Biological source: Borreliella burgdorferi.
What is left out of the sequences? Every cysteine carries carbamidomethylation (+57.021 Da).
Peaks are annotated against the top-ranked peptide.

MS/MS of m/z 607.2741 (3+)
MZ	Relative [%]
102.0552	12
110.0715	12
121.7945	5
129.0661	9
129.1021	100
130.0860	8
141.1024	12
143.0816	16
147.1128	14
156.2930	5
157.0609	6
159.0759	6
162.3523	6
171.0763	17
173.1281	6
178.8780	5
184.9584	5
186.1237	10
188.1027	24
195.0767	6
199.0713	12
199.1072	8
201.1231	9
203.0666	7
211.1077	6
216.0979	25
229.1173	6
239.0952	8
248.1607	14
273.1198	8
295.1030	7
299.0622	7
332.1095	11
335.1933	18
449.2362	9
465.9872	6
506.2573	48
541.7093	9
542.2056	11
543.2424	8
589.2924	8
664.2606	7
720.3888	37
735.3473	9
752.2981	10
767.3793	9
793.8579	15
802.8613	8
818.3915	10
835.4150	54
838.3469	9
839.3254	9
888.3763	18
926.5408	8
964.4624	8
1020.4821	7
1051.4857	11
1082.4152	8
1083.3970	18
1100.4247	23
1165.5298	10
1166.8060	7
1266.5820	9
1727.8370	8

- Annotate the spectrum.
  147.1128  y1+
248.1607  y2+
335.1933  y3+
449.2362  y4+
506.2573  y5+
720.3888  y7+
835.4150  y8+
964.4624  y9+
1051.4857  y10+
1165.5298  y11+
1266.5820  y12+
802.8613  y15++
216.0979  b2+
1100.4247  b10+
129.1021  y1-H2O+
130.0860  y1-NH3+
589.2924  y6-H2O+
818.3915  y8-NH3+
793.8579  y15-H2O++
199.0713  b2-NH3+
752.2981  b7-NH3+
838.3469  b8-H2O+
839.3254  b8-NH3+
1082.4152  b10-H2O+
1083.3970  b10-NH3+
541.7093  b10-H2O++
542.2056  b10-NH3++
188.1027  a2+
159.0759  int. TG
201.1231  int. N[Deamidated]L-CO
229.1173  int. N[Deamidated]L
273.1198  int. TGN
332.1095  int. SEN[Deamidated]
102.0552  Imm-E
110.0715  Imm-H

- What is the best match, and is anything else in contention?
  {"NTSNHTNSEN[Deamidated]LTGNSTK": "99%"}